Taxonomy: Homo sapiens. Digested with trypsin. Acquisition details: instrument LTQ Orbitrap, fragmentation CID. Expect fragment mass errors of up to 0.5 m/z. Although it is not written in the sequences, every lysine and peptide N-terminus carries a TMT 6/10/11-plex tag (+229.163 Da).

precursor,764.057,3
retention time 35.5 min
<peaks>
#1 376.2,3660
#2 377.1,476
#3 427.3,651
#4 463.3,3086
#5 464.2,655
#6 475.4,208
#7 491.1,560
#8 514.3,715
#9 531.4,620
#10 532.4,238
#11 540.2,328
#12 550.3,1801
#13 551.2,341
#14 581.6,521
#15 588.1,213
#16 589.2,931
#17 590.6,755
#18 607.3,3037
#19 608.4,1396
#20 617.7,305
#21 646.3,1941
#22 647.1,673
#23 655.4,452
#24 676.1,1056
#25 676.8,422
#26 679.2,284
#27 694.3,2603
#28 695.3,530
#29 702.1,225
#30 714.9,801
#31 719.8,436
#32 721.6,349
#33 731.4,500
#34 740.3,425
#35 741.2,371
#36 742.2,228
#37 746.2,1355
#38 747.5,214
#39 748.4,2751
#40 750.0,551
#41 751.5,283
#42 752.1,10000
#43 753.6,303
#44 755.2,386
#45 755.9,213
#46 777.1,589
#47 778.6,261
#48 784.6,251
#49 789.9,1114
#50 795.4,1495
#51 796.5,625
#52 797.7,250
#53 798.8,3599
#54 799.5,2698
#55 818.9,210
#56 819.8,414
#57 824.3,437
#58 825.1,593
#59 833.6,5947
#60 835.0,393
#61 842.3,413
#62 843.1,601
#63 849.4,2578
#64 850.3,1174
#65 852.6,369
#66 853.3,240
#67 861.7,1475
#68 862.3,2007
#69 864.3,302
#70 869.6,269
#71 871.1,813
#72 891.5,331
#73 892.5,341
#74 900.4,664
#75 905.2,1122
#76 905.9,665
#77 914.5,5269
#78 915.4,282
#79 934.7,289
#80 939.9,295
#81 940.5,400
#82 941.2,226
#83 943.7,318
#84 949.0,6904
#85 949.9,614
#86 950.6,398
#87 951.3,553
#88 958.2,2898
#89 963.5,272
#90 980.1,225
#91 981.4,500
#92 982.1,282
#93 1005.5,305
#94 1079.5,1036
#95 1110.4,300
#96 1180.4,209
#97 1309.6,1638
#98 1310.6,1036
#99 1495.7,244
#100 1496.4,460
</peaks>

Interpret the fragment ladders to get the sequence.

With m/z 764.057 and charge 3+, the precursor has a neutral mass of 2289.149 Da.

y ladder, starting at 19.018 for water plus a proton, read from the C-terminus:
y1 376.2: +357.2 = K(+229.16)
y2 463.3: +87.1 = S
y3 550.3: +87.0 = S
y4 607.3: +57.0 = G
y5 694.3: +87.0 = S
y6 795.4: +101.1 = T
y7 981.4: +186.0 = W
y8 1110.4: +129.0 = E
Subtract the last y ion from the whole peptide (MH+): 1179.8 = a stretch of undetermined residues

Starting from a proton (1.007), the b series reads from the N-terminus:
b? 849.4: +848.4 = a stretch of undetermined residues
b? 950.6: +101.2 = T
b? 1079.5: +128.9 = E
b? 1309.6: +230.1 = a gap, perhaps D + D, or E + T, or M + V
b? 1495.7: +186.1 = W

Across the two ladders, b 1079.5 to the complement of y 1110.4: 101.3 = T

What the steps support is <gap 848.4>TETEWTSGSSK; they leave the rest open.

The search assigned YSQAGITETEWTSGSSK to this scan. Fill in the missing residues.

848.4 = (+229.16)-YSQAGI (calculated 848.460)
Its calculated mass is 2289.153 Da, and the precursor gives 2289.149.

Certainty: high
Annotated peaks:
376.2 y1
377.1 y1 M+1
463.3 y2
464.2 y2 M+1
550.3 y3
551.2 y3 M+1
589.2 y4-H2O
607.3 y4
646.3 b10-H2O^2
694.3 y5
695.3 y5 M+1
748.4 b11^2
789.9 b12-H2O^2
795.4 y6
796.5 y6 M+1
798.8 b12^2
833.6 b13-H2O^2 or y14-NH3^2
849.4 b6
850.3 b6 M+1
862.3 b14-H2O^2 or b14-NH3^2
871.1 b14^2
914.5 b15^2
949.0 b16-H2O^2
950.6 b7
958.2 b16^2
963.5 y7-H2O
981.4 y7
1079.5 b8
1110.4 y8
1309.6 b10
1310.6 b10 M+1
1495.7 b11